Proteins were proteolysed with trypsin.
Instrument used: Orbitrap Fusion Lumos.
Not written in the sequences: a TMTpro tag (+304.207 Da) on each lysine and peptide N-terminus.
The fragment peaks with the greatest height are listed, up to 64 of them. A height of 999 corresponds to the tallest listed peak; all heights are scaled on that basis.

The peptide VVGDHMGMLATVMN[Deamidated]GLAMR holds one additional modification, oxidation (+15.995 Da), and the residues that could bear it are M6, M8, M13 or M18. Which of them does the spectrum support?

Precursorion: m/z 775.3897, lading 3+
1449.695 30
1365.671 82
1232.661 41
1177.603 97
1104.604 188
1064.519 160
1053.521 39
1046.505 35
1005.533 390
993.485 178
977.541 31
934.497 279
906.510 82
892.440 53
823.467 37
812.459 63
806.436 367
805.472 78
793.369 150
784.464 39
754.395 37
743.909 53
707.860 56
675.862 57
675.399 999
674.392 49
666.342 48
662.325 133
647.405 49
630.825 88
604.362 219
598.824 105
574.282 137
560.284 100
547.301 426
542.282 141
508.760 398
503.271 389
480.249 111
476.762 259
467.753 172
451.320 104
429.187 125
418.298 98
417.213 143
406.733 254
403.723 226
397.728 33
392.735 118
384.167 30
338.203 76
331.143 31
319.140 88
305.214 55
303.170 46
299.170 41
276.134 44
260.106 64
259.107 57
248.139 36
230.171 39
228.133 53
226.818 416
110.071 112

The residue carrying it is M6: VVGDHM[Oxidation]GMLATVMN[Deamidated]GLAMR. Putting the modification on M6 matches b6 2+ at 480.249, b7 2+ at 508.760 and y13 at 1365.671; putting it on M8 does not. M6 accounts for b7 2+ at 508.760, y9 at 993.485 and y10 at 1064.519, which M13 cannot do. Localization to M6 is in line with b7 2+ at 508.760, y5 at 547.301 and y10 at 1064.519; localization to M18 is not.

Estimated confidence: 0.99
Annotation:
mz,ion
675.399,b4
547.301,y5
508.760,b7 2+
406.733,b5 2+
993.485,y9
1064.519,y10
793.369,y7
574.282,b8 2+
662.325,y6
110.071,Imm-H
480.249,b6 2+
1177.603,y11
630.825,b9 2+
1365.671,y13
812.459,b5
707.860,b11-H2O 2+
305.214,tag ion
892.440,y8
647.405,a4
666.342,b10 2+
784.464,a5
1046.505,y10-H2O
397.728,b5-H2O 2+